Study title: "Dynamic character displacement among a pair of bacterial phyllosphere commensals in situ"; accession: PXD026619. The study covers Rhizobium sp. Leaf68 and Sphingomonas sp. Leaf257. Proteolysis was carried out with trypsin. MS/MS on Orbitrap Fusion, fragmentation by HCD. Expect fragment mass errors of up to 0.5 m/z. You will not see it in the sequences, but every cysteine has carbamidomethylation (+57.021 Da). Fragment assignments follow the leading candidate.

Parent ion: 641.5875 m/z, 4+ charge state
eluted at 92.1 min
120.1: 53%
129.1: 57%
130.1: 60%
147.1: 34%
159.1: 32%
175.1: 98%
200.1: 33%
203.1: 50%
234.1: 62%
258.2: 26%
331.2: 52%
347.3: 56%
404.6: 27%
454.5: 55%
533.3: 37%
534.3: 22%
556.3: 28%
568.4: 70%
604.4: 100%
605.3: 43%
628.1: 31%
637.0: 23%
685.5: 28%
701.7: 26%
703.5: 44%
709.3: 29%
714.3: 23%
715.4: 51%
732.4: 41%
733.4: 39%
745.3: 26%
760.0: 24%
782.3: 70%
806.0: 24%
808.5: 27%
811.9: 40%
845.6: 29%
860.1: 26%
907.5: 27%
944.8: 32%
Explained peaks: y1 147.1, y2 234.1, y3 347.3, y4 533.3, y5 604.4, y6 732.4, y7 845.6, y16^2 944.8, y19^3 745.3, b2 203.1, b3 331.2, b12^2 703.5, b13^2 760.0, b15^2 860.1, y1-H2O 129.1, b16-H2O^2 907.5, a2 175.1, y12^2 or y18^3 701.7, imm(W) 159.1, y5+i 605.3
Peptide call: MAQMTITKQEKDIAELQAWLSK, 99%
Modified residues: none
Elemental formula: C112H187N29O35S2
Calculated monoisotopic mass: 2562.3186 Da
Intensity explained: 54%
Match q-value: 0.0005
From protein: DUF305 domain-containing protein (HKX05_16210, A0A7Y7QZ88)
Protein positions: 103-124
Neutral mass: 2562.321 Da
Order not fixed by the main ion series: M1-A2, M4-I6, T7-D12, A14-E15